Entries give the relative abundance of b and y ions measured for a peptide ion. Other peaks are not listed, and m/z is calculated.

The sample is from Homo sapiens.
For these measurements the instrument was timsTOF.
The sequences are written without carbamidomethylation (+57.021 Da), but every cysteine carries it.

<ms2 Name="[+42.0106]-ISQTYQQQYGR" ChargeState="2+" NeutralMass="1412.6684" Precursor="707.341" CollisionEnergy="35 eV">
<m_z>232.140 243.134 395.204 472.240 523.262 635.304 651.321 763.362 779.379 942.443 1019.479 1043.490 1171.549 1182.543 1258.581</m_z>
<h>49 100 69 29 71 80 55 40 86 76 50 50 37 63 33</h>
<label>"y2" "b2" "y3" "b4" "y4" "b5" "y5" "b6" "y6" "y7" "b8" "y8" "y9" "b9" "y10"</label>
</ms2>

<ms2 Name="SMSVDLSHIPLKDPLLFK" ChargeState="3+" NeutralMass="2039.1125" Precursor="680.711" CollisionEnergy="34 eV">
<m_z>219.080 294.181 306.112 407.265 429.195 520.207 520.349 535.834 590.805 592.376 617.402 633.291 660.906 704.422 732.429 760.964 818.477 857.382 860.524 868.011 911.527 970.466 973.608 1070.661 1183.745</m_z>
<h>63 25 43 44 100 22 27 56 58 38 63 47 51 58 23 47 47 27 13 77 60 18 26 33 34</h>
<label>"b2" "y2" "b3" "y3" "b8 2+" "b5" "y4" "y9 2+" "b11 2+" "y10 2+" "y5" "b6" "y11 2+" "y12 2+" "y6" "y13 2+" "y14 2+" "b8" "y7" "y15 2+" "y16 2+" "b9" "y8" "y9" "y10"</label>
</ms2>

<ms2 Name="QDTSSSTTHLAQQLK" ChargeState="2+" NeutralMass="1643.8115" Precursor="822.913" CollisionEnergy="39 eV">
<m_z>388.255 516.314 587.351 606.237 700.435 808.332 837.494 938.542 945.391 1039.589 1058.475 1129.512 1213.654 1257.571 1300.686</m_z>
<h>63 52 77 75 38 100 28 29 56 31 49 49 20 46 44</h>
<label>"y3" "y4" "y5" "b6" "y6" "b8" "y7" "y8" "b9" "y9" "b10" "b11" "y11" "b12" "y12"</label>
</ms2>

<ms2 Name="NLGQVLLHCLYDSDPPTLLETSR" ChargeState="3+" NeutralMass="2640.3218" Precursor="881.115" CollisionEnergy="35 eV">
<m_z>228.134 262.151 363.199 410.232 413.214 492.241 507.285 512.283 518.274 564.798 574.816 605.325 608.314 625.367 656.348 665.828 713.861 718.409 738.451 747.360 757.377 814.891 819.457 863.417 875.510 916.510 952.446 1008.988 1013.563 1019.009 1035.540 1065.530 1075.551 1115.065 1128.589 1140.073 1148.625 1179.094 1207.605 1215.622 1330.649 1426.715 1493.712 1513.747 1628.774</m_z>
<h>8 14 16 16 9 28 100 25 16 14 15 15 29 10 19 9 25 4 6 20 22 34 13 14 9 26 7 8 27 15 5 13 17 5 4 10 19 4 10 8 5 10 7 5 8</h>
<label>"b2" "y2" "y3" "y7 2+" "b4" "y4" "y9 2+" "b5" "b9 2+" "y10 2+" "b10 2+" "y5" "y11 2+" "b6" "b11 2+" "y12 2+" "b12 2+" "y6" "b7" "y13 2+" "b13 2+" "b14 2+" "y7" "b15 2+" "b8" "y8" "y16 2+" "y17 2+" "y9" "b18 2+" "b9" "y18 2+" "b19 2+" "y19 2+" "y10" "b20 2+" "b10" "y20 2+" "y21 2+" "y11" "y12" "b12" "y13" "b13" "b14"</label>
</ms2>

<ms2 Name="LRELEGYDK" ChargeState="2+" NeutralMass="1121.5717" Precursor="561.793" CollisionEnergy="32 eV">
<m_z>425.203 482.225 512.319 641.362 698.383 853.394 861.446 976.473</m_z>
<h>48 72 29 45 100 58 73 22</h>
<label>"y3" "y4" "b4" "b5" "b6" "y7" "b7" "b8"</label>
</ms2>

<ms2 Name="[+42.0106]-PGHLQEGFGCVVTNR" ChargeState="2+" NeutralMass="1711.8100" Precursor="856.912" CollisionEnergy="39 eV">
<m_z>334.151 575.294 588.346 704.336 748.377 805.398 965.448 1009.488 1138.531 1224.547 1266.590 1379.674 1538.706</m_z>
<h>70 48 55 60 100 61 38 23 66 80 56 34 26</h>
<label>"b3" "b5" "y5" "b6" "y6" "y7" "b9" "y9" "y10" "b11" "y11" "y12" "b14"</label>
</ms2>

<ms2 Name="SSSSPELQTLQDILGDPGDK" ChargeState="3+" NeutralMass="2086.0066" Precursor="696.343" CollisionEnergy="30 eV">
<m_z>588.262 701.346 913.463</m_z>
<h>18 49 100</h>
<label>"y6" "y7" "y17 2+"</label>
</ms2>

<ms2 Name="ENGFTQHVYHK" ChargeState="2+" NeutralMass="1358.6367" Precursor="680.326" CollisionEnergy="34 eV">
<m_z>447.235 448.183 546.303 683.362 811.421 814.348 912.469 913.416 1076.480 1116.558 1213.538</m_z>
<h>97 31 54 100 34 78 50 38 47 67 39</h>
<label>"y3" "b4" "y4" "y5" "y6" "b7" "y7" "b8" "b9" "y9" "b10"</label>
</ms2>

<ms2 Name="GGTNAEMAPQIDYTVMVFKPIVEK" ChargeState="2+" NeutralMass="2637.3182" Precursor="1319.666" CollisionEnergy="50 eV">
<m_z>401.178 530.221 585.361 661.261 860.524</m_z>
<h>100 57 51 44 31</h>
<label>"b5" "b6" "y5" "b7" "y7"</label>
</ms2>

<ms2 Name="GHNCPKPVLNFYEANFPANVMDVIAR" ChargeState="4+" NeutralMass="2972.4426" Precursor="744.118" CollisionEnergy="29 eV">
<m_z>347.658 359.240 469.161 502.261 543.292 566.214 573.336 616.826 632.816 673.848 704.376 714.348 778.869 803.444 814.388 871.409 917.487 944.944 988.524 1028.989 1085.577 1086.010 1135.544</m_z>
<h>18 27 15 40 100 12 34 29 14 28 28 18 25 11 16 26 12 36 9 22 22 10 19</h>
<label>"b6 2+" "y3" "b4" "b9 2+" "y10 2+" "b5" "y5" "y11 2+" "b11 2+" "y12 2+" "y6" "b12 2+" "b13 2+" "y7" "b14 2+" "b15 2+" "y8" "b16 2+" "y9" "b18 2+" "y10" "b19 2+" "b20 2+"</label>
</ms2>